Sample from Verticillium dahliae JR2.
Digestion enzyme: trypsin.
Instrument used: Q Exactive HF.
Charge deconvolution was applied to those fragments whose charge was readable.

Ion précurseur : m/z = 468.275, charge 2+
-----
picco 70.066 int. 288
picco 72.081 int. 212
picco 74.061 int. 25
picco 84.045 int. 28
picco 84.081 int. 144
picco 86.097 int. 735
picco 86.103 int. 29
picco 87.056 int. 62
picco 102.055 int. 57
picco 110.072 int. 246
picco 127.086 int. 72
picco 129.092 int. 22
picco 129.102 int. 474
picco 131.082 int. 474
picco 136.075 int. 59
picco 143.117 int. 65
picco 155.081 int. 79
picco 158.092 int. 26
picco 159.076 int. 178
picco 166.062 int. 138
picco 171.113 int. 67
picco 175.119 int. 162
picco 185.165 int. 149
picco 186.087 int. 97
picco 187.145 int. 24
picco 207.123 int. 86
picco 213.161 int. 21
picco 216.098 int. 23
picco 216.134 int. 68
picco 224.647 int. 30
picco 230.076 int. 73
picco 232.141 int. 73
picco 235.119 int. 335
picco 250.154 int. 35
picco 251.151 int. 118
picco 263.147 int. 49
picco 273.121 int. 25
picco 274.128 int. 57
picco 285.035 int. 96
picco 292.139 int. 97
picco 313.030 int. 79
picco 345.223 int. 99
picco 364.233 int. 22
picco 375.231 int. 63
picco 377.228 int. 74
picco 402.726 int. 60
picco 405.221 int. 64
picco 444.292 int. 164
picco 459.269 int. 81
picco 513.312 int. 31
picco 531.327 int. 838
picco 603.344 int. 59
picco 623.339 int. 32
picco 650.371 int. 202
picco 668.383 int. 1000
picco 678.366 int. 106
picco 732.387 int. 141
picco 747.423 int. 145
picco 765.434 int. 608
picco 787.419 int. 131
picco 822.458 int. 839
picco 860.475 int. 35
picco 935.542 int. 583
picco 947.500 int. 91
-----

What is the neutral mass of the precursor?
Using (m/z − 1.00728) × 2, the mass is 934.535 Da.

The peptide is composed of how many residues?
A total of 9 residues.

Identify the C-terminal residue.
Arginine, R.

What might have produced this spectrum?
IGPHSVIGR
Reliability: near certain
Lower-ranked matches: none close

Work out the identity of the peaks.
70.066 [immonium P]; 72.081 [immonium V]; 86.097 [immonium L/I]; 110.072 [immonium H]; 127.086 [internal GP-CO]; 143.117 [a2+]; 155.081 [internal GP]; 158.092 [y1-NH3+]; 171.113 [b2+]; 175.119 [y1+]; 185.165 [internal VI-CO]; 207.123 [internal PH-CO]; 213.161 [internal VI]; 232.141 [y2+]; 235.119 [internal PH]; 250.154 [b3-H2O+]; 292.139 [internal GPH]; 345.223 [y3+]; 377.228 [a4+]; 402.726 [y8-H2O++]; 405.221 [b4+]; 444.292 [y4+]; 459.269 [p-H2O++]; 513.312 [y5-H2O+]; 531.327 [y5+]; 650.371 [y6-H2O+]; 668.383 [y6+]; 747.423 [y7-H2O+]; 765.434 [y7+]; 822.458 [y8+]; 935.542 [p+]

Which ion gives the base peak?
For m/z 668.383, the assignment is y6+: the last 6 residues (HSVIGR), charge 1+.

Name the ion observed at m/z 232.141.
The ion y2+ accounts for m/z 232.141: the last 2 residues (GR), charge 1+.